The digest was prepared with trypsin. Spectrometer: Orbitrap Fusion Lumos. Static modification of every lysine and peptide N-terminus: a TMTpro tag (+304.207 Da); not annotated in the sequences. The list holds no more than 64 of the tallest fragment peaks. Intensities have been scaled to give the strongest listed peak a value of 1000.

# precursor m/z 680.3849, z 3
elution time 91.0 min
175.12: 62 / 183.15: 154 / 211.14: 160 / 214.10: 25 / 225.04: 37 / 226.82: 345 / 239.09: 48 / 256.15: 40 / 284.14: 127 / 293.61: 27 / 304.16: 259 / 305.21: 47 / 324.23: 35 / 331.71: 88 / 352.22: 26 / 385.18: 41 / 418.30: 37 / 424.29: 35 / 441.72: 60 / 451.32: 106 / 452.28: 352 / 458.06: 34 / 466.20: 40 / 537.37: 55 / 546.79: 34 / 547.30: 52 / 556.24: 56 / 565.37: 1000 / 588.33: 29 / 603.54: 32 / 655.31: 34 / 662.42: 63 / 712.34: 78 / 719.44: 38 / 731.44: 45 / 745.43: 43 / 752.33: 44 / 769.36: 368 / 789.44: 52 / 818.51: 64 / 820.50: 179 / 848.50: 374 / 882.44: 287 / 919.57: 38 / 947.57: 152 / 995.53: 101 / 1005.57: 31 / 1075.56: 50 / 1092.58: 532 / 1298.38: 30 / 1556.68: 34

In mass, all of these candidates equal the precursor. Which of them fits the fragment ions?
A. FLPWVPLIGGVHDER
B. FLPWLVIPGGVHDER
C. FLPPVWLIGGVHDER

A
Number of matched b and y ions: 17 for A, 11 for B and 13 for C.

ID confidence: 0.99
Fragment ions: 175.12 is y1 | 304.16 is y2 | 556.24 is y4 | 655.31 is y5 | 712.34 is y6 | 769.36 is y7 | 385.18 is y7²⁺ | 882.44 is y8 | 441.72 is y8²⁺ | 995.53 is y9 | 1092.58 is y10 | 546.79 is y10²⁺ | 452.28 is b1 | 565.37 is b2 | 662.42 is b3 | 848.50 is b4 | 947.57 is b5 | 752.33 is y7-NH3 | 424.29 is a1 | 537.37 is a2 | 820.50 is a4 | 919.57 is a5 | 183.15 is LP-CO internal | 211.14 is LP internal | 256.15 is PW-CO internal | 284.14 is PW internal | 324.23 is PLI internal | 305.21 is tag ion